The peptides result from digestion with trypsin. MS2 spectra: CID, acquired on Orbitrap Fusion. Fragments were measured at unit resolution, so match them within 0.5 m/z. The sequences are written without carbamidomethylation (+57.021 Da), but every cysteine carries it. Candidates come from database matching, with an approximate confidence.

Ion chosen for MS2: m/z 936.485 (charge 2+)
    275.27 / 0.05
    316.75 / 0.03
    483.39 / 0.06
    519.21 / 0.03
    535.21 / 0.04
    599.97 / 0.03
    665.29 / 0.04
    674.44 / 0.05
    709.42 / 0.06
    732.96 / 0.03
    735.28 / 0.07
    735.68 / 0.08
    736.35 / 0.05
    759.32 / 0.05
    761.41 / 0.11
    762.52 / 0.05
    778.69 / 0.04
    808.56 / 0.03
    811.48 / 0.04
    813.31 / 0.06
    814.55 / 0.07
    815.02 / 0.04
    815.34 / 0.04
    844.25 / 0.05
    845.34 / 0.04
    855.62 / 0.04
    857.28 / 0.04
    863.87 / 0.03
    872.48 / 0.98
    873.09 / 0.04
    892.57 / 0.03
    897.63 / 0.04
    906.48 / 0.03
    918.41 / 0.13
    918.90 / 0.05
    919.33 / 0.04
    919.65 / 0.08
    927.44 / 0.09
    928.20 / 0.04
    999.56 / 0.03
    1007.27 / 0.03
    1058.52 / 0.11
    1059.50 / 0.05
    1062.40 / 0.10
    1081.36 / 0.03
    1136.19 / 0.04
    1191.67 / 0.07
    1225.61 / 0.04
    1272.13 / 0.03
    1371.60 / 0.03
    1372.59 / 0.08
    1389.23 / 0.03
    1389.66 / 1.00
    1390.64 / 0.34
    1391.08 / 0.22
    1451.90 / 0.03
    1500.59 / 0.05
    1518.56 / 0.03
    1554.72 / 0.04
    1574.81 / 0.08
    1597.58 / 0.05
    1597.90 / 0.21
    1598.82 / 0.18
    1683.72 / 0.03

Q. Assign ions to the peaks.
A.
| m/z | ion |
|---|---|
| 275.27 | y2 |
| 519.21 | y4 |
| 761.41 | y6 |
| 1062.40 | y9 |
| 1191.67 | y10 |
| 1389.66 | y12 |
| 1574.81 | y14 |
| 483.39 | b5 |
| 897.63 | b9 |
| 1225.61 | b12 |
| 1597.90 | b15 |
| 1371.60 | y12-18 |
| 1372.59 | y12-17 |
| 927.44 | p-18^2+ |
| 762.52 | y6 M+1 |
| 1390.64 | y12 M+1 |
| 1598.82 | b15 M+1 |

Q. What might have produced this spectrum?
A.
1) ALLGKPTESTLNQEDQK (0.99)

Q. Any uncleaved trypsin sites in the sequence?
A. Missed sites: 0.

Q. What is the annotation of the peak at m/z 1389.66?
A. At m/z 1389.66: y12, corresponding to the last 12 residues (PTESTLNQEDQK), charge 1+.

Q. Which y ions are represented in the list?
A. y2, y4, y6, y9, y10, y12 and y14.